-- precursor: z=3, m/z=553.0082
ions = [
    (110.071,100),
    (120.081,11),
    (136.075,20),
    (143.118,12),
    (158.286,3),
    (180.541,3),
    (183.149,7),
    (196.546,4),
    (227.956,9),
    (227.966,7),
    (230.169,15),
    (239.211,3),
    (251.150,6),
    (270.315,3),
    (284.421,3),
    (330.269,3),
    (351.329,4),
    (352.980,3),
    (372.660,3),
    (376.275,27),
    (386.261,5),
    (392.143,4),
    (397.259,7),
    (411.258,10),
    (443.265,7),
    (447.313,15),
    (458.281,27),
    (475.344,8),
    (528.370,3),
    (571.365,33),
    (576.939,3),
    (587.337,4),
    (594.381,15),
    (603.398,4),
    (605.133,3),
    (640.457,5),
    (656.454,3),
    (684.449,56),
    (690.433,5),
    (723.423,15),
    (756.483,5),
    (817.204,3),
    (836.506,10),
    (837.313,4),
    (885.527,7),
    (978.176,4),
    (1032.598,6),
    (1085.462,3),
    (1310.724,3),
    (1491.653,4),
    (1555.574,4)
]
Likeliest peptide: [TMT6plex]-IDILHLEFAK[TMT6plex] [secure]
Monoisotopic mass: 1656.0016 Da
Precursor error: +0.7 ppm
Intensity explained: 65%
Source protein: Alpha-actinin, sarcomeric (Actn, P18091)
Protein positions: 539-548
Protein's organism: Drosophila melanogaster
Observed mass: 1656.003 Da
Order not shown by the fragments: I1-D2
Annotation:
y1 376.275
y2 447.313
y3 594.381
y4 723.423
y5 836.506
b2 458.281
b3 571.365
b4 684.449
b5^2 411.258
a4 656.454
int. LH 251.150
H immonium 110.071
F immonium 120.081
cleaved tag 230.169

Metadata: Origin (species): Drosophila melanogaster. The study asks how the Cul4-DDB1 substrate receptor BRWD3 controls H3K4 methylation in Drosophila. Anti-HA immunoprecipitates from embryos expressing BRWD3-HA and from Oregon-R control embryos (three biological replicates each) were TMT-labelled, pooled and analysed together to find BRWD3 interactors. Conditions of this sample: material: embryos; time: 18-24 h after egg laying; extract: anti-HA immunoprecipitation; mixed conditions: BRWD3-HA IP and Oregon-R control IP, 3 replicates each. Proteolysis: trypsin. Precursors were fragmented using HCD; instrument: Orbitrap Fusion.